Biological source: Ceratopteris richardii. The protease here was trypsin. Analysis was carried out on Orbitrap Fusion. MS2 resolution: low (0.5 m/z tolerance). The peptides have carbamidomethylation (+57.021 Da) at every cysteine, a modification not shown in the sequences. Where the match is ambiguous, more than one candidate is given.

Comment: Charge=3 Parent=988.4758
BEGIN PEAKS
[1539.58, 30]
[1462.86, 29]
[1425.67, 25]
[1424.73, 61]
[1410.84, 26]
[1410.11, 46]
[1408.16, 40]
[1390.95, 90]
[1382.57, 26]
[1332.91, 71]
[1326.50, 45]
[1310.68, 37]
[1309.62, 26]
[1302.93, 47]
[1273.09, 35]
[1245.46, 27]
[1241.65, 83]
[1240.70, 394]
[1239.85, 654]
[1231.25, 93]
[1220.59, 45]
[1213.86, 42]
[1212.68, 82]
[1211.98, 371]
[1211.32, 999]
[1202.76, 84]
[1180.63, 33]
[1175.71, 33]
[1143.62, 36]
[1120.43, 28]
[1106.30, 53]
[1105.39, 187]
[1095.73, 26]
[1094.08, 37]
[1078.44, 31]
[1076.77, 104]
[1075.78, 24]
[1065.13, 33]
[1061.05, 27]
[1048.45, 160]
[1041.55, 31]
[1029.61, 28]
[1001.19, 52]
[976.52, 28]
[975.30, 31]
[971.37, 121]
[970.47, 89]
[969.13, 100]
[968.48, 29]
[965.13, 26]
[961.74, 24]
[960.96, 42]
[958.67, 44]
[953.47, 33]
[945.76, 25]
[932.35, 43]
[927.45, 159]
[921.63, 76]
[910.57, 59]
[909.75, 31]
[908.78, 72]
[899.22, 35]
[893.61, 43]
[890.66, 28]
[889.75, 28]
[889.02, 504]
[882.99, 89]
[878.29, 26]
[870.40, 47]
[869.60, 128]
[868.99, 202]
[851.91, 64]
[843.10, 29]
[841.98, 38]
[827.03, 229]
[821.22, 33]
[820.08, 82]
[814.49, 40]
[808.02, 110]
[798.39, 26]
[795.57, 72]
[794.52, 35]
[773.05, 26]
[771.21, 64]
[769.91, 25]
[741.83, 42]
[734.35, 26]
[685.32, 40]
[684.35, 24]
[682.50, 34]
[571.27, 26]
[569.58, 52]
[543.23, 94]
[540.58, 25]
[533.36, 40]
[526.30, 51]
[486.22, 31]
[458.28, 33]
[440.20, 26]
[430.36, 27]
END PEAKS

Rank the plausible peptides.
ALDWGPDGGPDMIVDDGGDATLLIHEGVK
Certainty: 99%

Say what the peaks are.
y24++ = 1211.32, y25++ = 1239.85, y26+++ = 889.02, y25+++ = 827.03, y22++ = 1105.39, y20++ = 1048.45, y27+++ = 927.45, b9 = 869.60, y24+++ = 808.02, y21++ = 1076.77, b20-H2O++ = 969.13, b5 = 543.23, y26-H2O+++ = 882.99, b12 = 1212.68, y16++ = 820.08, y7 = 795.57, b12 isotope = 1213.86, y6 = 682.50, b4 = 486.22

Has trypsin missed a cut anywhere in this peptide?
None.

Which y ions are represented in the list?
y6, y7, y16, y20, y21, y22, y24, y25, y26 and y27.